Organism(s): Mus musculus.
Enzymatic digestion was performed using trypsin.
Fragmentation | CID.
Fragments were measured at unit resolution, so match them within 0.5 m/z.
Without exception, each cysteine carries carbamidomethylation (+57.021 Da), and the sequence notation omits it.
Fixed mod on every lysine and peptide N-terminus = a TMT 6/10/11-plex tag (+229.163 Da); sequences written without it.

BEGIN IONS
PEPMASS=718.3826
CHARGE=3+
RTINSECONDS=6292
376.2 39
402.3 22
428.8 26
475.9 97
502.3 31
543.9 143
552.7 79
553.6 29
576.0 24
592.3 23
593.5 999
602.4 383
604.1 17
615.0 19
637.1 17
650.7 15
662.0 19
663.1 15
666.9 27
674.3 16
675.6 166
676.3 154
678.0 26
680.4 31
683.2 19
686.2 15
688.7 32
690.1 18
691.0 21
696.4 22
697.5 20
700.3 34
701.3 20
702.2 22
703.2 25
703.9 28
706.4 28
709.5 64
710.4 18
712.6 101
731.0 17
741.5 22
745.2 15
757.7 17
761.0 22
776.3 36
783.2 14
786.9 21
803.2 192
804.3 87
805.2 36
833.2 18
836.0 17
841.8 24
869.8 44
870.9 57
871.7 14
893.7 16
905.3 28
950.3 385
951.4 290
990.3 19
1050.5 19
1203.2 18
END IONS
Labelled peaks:
y6 706.4
y7 803.2
y7^2 402.3
y8 950.3
y8^2 475.9
b5 761.0
b8^2 552.7
b9^2 602.4
b10^2 675.6
b8-H2O^2 543.9
b9-H2O^2 593.5
prec-H2O^3 712.6
y7+i 804.3
y8+i 951.4
Candidate: DDTVTIETVFPFDVAVR
Confidence: 90%
Molecular formula: C95[13C]4H154N21[15N]O31
Calculated monoisotopic mass: 2152.1255 Da
Precursor error: +0.2 ppm
Matched intensity: 69%
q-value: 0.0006
Taxon: Mus musculus
Residues the ladder does not order: D1-T5, I6-T8, F12-R17